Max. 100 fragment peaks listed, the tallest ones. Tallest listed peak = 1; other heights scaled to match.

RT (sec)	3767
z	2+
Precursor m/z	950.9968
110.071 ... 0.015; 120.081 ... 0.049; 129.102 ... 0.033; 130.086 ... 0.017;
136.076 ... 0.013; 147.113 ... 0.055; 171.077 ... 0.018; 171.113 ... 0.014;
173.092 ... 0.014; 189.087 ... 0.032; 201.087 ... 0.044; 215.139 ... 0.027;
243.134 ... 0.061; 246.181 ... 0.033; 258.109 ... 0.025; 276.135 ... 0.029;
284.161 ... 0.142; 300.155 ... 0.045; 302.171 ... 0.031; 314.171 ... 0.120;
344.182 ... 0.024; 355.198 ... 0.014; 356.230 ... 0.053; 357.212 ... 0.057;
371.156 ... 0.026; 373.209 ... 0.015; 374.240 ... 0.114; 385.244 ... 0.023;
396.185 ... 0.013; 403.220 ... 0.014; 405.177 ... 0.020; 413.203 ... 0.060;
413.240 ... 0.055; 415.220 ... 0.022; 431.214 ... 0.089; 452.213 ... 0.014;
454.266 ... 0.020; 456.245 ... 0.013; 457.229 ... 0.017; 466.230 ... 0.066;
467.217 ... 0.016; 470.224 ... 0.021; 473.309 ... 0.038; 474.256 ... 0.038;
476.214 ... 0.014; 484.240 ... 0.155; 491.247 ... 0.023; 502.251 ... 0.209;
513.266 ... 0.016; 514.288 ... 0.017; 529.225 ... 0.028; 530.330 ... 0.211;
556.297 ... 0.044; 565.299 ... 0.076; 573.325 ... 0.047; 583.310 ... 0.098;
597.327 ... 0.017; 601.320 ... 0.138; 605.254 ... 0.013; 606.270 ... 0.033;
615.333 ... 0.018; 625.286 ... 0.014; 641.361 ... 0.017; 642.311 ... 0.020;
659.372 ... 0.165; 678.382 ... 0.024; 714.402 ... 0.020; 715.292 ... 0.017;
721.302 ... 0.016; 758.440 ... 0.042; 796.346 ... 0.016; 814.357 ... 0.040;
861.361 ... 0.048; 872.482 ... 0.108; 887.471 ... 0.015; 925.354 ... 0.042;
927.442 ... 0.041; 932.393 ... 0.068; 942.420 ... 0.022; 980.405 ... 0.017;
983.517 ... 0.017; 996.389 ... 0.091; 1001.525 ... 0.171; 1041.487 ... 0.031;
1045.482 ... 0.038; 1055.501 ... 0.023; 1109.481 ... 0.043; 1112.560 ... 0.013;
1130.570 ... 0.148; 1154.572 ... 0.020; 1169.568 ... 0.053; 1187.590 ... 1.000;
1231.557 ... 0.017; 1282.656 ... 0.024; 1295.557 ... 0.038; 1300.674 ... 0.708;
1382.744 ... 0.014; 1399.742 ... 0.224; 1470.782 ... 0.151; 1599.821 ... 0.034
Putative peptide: STLEAVLGEENVEGVQVK [confident]
Formula: C81H137N21O31; Monoisotopic mass: 1899.9789 Da; Intensity explained: 77%; Bonds covered: 16 of 17; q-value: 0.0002
Fragment assignments: y1-H2O at 129.102, y1-NH3 at 130.086, y1 at 147.113, b2-H2O at 171.077, int AV at 171.113, int EA-CO at 173.092, b2 at 189.087, int EA at 201.087, int TL at 215.139, int LE at 243.134, y2 at 246.181, b3-H2O at 284.161, int EAV at 300.155, b3 at 302.171, int LEA at 314.171, int TLE at 344.182, y3-H2O at 356.230, y3-NH3 at 357.212, y3 at 374.240, a4 at 403.220, b4-H2O at 413.203, int LEAV at 413.240, int TLEA at 415.220, b4 at 431.214, y4 at 473.309, a5 at 474.256, b5-H2O at 484.240, b5 at 502.251, y5 at 530.330, a6 at 573.325, b6-H2O at 583.310, b6 at 601.320, y6-H2O at 641.361, y6 at 659.372, b7 at 714.402, y7 at 758.440, y8 at 872.482, y9-H2O at 983.517, y9 at 1001.525, y10-H2O at 1112.560, y10 at 1130.570, y11 at 1187.590, y12-H2O at 1282.656, y12 at 1300.674, y13 at 1399.742, y14 at 1470.782, y15 at 1599.821

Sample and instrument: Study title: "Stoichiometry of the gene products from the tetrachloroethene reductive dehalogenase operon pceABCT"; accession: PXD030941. The sample was digested using trypsin. The spectra were recorded on Orbitrap Exploris 480.